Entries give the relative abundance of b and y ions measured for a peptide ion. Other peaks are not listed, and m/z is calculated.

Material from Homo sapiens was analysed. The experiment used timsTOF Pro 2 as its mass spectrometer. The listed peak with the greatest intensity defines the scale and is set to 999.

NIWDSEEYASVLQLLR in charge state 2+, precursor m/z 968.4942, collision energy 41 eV
228.134 543 b2
288.203 478 y2
401.287 293 y3
414.214 250 b3
529.241 999 b4
529.346 673 y4
616.273 673 b5
642.430 630 y5
741.498 576 y6
745.315 467 b6
828.530 239 y7
874.358 782 b7
899.567 673 y8
1037.421 500 b8
1062.631 239 y9
1108.458 521 b9
1191.673 293 y10
1320.716 348 y11
1407.748 456 y12
1522.775 109 y13

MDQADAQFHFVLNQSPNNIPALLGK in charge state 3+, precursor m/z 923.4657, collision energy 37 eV
317.218 781 y3
375.133 736 b3
430.302 599 y4
518.811 872 y10++
562.327 790 y11++
598.392 799 y6
626.356 418 y12++
632.234 309 b6
683.378 390 y13++
711.476 500 y7
739.920 999 y14++
759.346 245 b13++
823.375 572 b14++
825.519 418 y8
907.361 527 b8
915.417 563 b16++
939.562 690 y9
972.439 581 b17++
1029.460 527 b18++
1036.615 409 y10
1044.420 236 b9
1086.002 400 b19++
1123.647 200 y11
1162.113 618 y21++
1197.632 500 y22++
1226.589 636 b22++
1251.706 263 y12
1290.557 191 b11
1319.175 336 y24++

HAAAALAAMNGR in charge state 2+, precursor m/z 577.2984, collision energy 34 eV
209.103 688 b2
280.140 631 b3
351.178 622 b4
422.215 835 b5
477.224 540 y4
535.299 442 b6
548.261 385 y5
606.336 401 b7
619.298 188 y6
732.382 704 y7
803.419 450 y8
874.456 999 y9
945.493 966 y10
1016.531 843 y11